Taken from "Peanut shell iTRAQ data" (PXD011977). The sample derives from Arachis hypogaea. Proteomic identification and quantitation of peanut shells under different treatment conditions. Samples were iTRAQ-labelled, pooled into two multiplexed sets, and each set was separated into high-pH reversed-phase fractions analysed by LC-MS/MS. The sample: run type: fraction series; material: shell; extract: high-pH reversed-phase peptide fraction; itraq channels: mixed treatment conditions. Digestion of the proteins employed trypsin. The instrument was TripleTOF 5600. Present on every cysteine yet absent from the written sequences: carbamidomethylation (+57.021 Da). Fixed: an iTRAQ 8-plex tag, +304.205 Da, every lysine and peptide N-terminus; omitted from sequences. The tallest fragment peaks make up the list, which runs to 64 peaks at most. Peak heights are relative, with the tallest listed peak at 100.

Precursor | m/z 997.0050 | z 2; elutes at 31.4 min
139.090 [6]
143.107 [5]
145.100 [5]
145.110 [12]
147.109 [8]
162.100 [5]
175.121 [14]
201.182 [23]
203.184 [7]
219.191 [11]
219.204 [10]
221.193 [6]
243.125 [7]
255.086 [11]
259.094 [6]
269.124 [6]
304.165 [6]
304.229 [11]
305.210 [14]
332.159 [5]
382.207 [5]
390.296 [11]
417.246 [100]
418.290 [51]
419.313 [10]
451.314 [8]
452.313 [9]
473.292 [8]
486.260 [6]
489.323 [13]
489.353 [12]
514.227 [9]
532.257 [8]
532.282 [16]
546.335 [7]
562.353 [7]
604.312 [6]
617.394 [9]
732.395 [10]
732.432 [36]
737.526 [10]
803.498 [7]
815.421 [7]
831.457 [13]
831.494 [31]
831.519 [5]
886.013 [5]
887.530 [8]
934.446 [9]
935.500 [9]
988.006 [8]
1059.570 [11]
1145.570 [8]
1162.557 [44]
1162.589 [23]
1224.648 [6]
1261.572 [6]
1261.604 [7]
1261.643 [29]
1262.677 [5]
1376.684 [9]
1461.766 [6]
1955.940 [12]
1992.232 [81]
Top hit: IAGADVPMPYAAN(+0.98)LER (firm, 99%)
Modified residues: deamidation on N13
Elemental formula: C81[13C]7H141N22[15N]O27S
Calculated monoisotopic mass: 1992.0293 Da
Measured neutral mass: 1991.995 Da
Stretches of unproven order: P7-M8, P9-A12
Annotation: y1 175.121 | y2 304.165 | whole tag 305.210 | int(PYA) 332.159 | a1 390.296 | y3 417.246 | b1 418.290 | b2 489.323 | y4 532.282 | b3 546.335 | b4 617.394 | b5 732.432 | a6 803.498 | b6 831.494 | y8 934.446 | p-H2O++ 988.006 | b8 1059.570 | y10-NH3 1145.570 | y10 1162.557 | y11 1261.643 | y12 1376.684 | b12 1461.766